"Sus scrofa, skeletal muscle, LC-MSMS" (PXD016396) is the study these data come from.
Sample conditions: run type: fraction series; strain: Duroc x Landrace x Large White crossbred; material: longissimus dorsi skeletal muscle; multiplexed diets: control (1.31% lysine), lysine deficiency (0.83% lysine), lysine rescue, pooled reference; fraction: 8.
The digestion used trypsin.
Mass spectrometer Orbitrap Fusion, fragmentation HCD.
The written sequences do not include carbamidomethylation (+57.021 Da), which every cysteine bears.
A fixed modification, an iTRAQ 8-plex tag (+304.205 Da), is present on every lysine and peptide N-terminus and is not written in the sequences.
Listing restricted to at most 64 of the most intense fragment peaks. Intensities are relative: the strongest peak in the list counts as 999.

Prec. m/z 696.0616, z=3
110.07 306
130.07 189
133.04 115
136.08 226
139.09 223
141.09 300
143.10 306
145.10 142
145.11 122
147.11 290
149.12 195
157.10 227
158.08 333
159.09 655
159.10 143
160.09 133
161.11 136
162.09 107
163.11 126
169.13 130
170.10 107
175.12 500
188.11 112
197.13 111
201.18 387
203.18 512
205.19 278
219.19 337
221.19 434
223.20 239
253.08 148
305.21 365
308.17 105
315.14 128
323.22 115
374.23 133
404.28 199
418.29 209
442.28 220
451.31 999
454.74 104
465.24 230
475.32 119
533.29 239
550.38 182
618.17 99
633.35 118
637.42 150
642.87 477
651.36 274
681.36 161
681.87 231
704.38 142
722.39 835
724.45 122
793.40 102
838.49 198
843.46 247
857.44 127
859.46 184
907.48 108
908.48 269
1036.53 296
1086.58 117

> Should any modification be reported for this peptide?
No, nothing to report.

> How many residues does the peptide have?
Number of residues: 14.

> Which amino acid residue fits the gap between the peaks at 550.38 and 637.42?
The residue mass of serine (S) is 87.03, which matches the gap of 87.04.

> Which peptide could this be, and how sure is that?
SGTTAWQLVNSSVK
Confidence: very strong, 99%

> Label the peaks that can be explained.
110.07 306 none
130.07 189 none
133.04 115 none
136.08 226 none
139.09 223 none
141.09 300 none
143.10 306 none
145.10 142 none
145.11 122 none
147.11 290 none
149.12 195 none
157.10 227 none
158.08 333 none
159.09 655 W immonium
159.10 143 none
160.09 133 none
161.11 136 none
162.09 107 none
163.11 126 none
169.13 130 none
170.10 107 none
175.12 500 none
188.11 112 none
197.13 111 none
201.18 387 none
203.18 512 none
205.19 278 none
219.19 337 none
221.19 434 none
223.20 239 none
253.08 148 none
305.21 365 none
308.17 105 none
315.14 128 none
323.22 115 none
374.23 133 none
404.28 199 none
418.29 209 none
442.28 220 none
451.31 999 y1
454.74 104 none
465.24 230 none
475.32 119 none
533.29 239 none
550.38 182 y2
618.17 99 none
633.35 118 b4-H2O
637.42 150 y3
642.87 477 none
651.36 274 b4
681.36 161 none
681.87 231 none
704.38 142 b5-H2O
722.39 835 b5
724.45 122 y4
793.40 102 none
838.49 198 y5
843.46 247 none
857.44 127 none
859.46 184 none
907.48 108 none
908.48 269 b6
1036.53 296 b7
1086.58 117 none

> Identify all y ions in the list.
y1, y2, y3, y4 and y5.

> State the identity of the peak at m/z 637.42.
Peak at m/z 637.42, assigned y3: the last 3 residues (SVK), charge 1+.